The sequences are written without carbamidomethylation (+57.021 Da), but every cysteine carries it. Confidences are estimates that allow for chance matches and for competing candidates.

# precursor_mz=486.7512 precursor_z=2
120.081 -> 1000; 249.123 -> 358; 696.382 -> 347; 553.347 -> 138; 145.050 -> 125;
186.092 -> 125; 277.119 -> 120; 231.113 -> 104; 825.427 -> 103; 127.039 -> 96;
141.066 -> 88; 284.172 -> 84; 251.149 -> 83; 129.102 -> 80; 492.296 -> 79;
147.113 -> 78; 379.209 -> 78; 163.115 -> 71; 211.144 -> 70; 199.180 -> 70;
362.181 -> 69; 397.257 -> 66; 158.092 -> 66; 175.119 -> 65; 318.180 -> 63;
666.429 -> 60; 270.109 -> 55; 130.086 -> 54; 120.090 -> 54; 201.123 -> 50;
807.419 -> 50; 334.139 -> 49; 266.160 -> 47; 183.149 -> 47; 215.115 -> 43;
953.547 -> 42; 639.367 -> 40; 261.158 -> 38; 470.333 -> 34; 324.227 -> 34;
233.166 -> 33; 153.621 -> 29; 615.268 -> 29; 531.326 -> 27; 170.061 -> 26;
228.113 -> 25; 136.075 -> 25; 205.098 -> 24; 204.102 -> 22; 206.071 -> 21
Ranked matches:
#1 FEGFIFGR	0.99
Chemical formula: C48H65N11O11; Precursor error: +1.4 ppm; Explained intensity: 57%; Backbone bonds with an ion: 6 of 7; Precursor neutral mass: 971.488 Da
Ion assignments: 120.081 = imm. F | 249.123 = a2 | 696.382 = y6 | 277.119 = b2 | 825.427 = y7 | 492.296 = y4 | 379.209 = y3 | 362.181 = y3-17 | 158.092 = y1-17 | 175.119 = y1 | 318.180 = int. GFI | 807.419 = y7-18 | 334.139 = b3 | 215.115 = y2-17 | 639.367 = y5 | 261.158 = int. FI | 233.166 = int. FI-28 | 205.098 = int. GF

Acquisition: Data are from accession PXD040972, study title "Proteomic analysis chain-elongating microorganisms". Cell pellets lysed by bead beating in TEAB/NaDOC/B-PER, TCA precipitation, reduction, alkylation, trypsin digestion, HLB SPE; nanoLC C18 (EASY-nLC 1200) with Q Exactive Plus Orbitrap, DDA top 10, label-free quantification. Conditions of this sample: organism: Clostridium kluyveri-dominated enrichment culture; material: cell pellet; medium: mineral medium. Protease for the digest: trypsin. Fragmentation mode: HCD.